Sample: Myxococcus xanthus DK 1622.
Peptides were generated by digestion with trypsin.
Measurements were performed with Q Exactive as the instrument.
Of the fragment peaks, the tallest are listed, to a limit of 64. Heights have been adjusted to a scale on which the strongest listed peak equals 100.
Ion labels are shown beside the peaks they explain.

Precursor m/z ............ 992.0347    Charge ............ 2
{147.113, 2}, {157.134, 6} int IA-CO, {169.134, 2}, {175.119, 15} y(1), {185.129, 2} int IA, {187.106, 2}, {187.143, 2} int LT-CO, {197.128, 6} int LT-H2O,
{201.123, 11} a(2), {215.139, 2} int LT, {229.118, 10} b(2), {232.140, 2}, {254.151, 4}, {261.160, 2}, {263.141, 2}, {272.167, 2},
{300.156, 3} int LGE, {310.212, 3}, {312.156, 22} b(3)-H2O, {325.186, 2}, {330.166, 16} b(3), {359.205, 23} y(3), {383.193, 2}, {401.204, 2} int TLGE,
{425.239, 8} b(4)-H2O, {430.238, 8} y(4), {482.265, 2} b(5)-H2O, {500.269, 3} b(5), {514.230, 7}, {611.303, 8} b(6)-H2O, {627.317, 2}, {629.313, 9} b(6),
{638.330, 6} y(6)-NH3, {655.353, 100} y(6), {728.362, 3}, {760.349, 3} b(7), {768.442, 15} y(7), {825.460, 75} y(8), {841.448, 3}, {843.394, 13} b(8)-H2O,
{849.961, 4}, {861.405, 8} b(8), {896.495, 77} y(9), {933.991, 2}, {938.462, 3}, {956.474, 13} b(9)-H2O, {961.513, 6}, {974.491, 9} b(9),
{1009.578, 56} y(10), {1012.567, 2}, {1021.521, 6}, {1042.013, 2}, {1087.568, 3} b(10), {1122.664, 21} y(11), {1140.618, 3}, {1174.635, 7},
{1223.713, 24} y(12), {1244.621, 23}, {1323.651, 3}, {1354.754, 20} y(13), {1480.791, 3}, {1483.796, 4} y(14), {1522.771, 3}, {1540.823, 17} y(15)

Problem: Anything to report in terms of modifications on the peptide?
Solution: No.

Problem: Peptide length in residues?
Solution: The peptide is 19 residues long.

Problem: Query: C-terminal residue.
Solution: R = arginine.

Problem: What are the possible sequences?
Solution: DLTLGEMTLIAGLPQAPSR, 0.99

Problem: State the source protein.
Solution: Penicillin-binding protein 1A (MXAN_5911, Q1CZX5), residues 213 to 231.

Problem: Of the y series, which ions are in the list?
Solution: y1, y3, y4, y6, y7, y8, y9, y10, y11, y12, y13, y14 and y15.

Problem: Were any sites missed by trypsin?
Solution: No site was missed.